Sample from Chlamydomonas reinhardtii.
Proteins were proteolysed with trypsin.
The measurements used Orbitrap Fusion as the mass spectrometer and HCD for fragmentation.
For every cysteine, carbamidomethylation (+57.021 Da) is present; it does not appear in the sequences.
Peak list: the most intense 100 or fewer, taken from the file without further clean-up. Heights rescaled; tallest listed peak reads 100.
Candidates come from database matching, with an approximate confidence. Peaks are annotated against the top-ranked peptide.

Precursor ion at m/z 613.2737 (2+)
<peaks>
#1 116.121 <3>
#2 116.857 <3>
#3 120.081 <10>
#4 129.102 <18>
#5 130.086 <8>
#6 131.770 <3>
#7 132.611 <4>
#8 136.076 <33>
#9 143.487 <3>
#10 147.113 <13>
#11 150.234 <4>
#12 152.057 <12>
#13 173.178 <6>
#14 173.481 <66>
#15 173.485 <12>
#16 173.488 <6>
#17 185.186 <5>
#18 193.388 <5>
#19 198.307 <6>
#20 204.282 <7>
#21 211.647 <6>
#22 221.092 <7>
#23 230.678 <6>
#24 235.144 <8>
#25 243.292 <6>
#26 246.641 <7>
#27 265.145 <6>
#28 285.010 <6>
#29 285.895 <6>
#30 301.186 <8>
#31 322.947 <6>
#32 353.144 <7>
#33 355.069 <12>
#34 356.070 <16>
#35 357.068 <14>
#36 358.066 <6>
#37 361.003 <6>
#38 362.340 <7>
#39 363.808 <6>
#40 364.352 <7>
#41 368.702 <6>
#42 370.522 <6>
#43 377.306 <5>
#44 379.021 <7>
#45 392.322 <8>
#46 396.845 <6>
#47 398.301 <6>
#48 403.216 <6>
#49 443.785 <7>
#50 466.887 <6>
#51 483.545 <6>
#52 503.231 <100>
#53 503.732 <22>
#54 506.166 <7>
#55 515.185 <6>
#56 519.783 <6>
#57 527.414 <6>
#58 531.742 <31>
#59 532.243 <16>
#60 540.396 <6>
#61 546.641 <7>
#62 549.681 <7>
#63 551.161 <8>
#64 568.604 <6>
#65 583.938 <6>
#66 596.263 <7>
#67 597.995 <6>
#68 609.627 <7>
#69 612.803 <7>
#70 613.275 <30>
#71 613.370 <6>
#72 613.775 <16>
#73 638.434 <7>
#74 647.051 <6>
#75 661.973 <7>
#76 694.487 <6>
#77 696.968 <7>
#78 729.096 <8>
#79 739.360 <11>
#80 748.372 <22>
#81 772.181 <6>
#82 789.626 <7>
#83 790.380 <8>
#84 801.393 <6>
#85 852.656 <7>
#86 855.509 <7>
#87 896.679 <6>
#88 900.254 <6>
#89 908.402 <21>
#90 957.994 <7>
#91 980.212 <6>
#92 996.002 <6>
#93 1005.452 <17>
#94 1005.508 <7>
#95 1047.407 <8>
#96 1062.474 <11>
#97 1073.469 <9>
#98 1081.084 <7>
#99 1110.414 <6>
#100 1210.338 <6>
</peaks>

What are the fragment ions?
503.231 y8^2, 136.076 imm Y, 531.742 y9^2, 613.275 precursor^2, 748.372 y6, 503.732 y8^2 isotope, 908.402 y7, 129.102 y1-H2O, 1005.452 y8, 613.775 precursor^2 isotope, 532.243 y9^2 isotope, 147.113 y1, 1062.474 y9, 130.086 y1-NH3, 221.092 b2

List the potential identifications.
YGPCEEETLK [99%]

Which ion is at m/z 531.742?
Peak at m/z 531.742, assigned y9^2: the last 9 residues (GPCEEETLK), charge 2+.

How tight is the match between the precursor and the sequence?
The error is -0.3 ppm, given a calculated m/z of 613.2739.